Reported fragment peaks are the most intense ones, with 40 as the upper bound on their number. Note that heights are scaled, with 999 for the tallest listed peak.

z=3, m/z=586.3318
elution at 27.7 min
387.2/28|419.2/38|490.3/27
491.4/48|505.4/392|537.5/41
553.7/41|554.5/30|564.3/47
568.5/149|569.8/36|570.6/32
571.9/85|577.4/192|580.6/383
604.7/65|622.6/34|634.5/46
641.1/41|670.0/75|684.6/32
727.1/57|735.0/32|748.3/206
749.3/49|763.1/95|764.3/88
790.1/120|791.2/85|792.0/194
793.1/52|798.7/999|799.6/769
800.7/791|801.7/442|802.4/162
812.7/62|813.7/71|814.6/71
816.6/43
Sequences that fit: {"[+304.2071]-NASK[+304.2071]PSSSTNR": "99%"}
PTMs: a TMTpro tag on the N-terminus and a TMTpro tag on K4 | Elemental formula: C60[13C]14H127N19[15N]4O25 | Share of listed intensity explained: 27% | Backbone bonds with an ion: 9 of 10 | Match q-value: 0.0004
Labelled peaks:
| m/z | ion |
|---|---|
| 419.2 | b1 |
| 490.3 | b2 |
| 505.4 | b4++ |
| 564.3 | y5 |
| 577.4 | b3 |
| 580.6 | p-H2O+++ |
| 641.1 | b7++ |
| 670.0 | y10++ |
| 684.6 | b8++ |
| 735.0 | b9++ |
| 748.3 | y7 |
| 749.3 | y7 M+1 |
| 792.0 | b10++ |

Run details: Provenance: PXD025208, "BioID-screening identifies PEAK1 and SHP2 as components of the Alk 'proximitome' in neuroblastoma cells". Taxonomy: Homo sapiens. Recorded for this sample: strain: neuroblastoma cell line expressing inducible ALK-BirA*; material: cells; extract: streptavidin pull-down of biotinylated proteins. Digestion was done with trypsin. Setup: Orbitrap Fusion Lumos, CID. The fragment scans are low resolution (about ±0.5 m/z).